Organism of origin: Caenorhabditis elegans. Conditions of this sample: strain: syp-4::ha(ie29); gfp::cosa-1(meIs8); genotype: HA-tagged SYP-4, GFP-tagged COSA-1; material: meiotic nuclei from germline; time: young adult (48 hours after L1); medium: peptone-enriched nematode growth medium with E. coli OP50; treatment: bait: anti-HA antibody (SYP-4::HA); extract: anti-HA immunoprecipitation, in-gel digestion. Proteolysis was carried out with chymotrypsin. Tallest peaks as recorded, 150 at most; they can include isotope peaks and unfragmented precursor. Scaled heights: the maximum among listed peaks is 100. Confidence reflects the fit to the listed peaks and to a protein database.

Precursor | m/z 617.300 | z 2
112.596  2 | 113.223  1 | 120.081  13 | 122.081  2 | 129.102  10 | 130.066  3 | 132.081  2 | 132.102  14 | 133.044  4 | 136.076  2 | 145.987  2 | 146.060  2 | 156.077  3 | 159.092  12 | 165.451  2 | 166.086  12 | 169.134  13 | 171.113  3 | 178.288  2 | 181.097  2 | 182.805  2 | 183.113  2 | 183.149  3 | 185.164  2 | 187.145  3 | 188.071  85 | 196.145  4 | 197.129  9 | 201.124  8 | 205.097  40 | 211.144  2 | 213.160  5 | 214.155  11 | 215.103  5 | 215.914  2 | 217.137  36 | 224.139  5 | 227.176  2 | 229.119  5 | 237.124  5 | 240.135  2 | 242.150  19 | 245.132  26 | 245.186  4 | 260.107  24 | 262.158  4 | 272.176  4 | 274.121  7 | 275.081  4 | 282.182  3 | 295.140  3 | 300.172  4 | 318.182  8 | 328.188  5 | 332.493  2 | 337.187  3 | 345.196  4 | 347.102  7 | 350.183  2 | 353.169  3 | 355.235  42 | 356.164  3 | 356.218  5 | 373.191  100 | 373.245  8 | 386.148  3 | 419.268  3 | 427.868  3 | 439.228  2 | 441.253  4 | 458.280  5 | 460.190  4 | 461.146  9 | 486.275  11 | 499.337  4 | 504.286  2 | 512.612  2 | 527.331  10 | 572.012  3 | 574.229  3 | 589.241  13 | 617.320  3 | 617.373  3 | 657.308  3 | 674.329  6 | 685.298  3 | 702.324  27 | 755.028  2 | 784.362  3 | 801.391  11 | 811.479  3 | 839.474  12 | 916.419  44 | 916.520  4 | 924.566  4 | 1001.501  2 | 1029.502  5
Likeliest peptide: KNC[Carbamidomethyl]GEIVDLW [near certain]
Modified residues: carbamidomethylation on C3
Calculated mass: 1232.5860 Da
Bond coverage: 5 of 9
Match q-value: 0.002
Protein: SAP domain-containing protein (acin-1, P91156)
Location: 316-325
Measured neutral mass: 1232.585 Da
Order taken from the database: K1-E5
Interpreted peaks:
y1	205.10
y2	318.18
b5	589.24
b6	702.32
b7	801.39
b8	916.42
b9	1029.50
y2-H2O	300.17
b3-NH3	386.15
b6-NH3	685.30
b7-NH3	784.36
a6	674.33
int(IVD)	328.19
int(C[Carbamidomethyl]GE)	347.10
int(C[Carbamidomethyl]GEI)	460.19
int(NC[Carbamidomethyl]GE)	461.15
imm. C(cam)	133.04
imm. W	159.09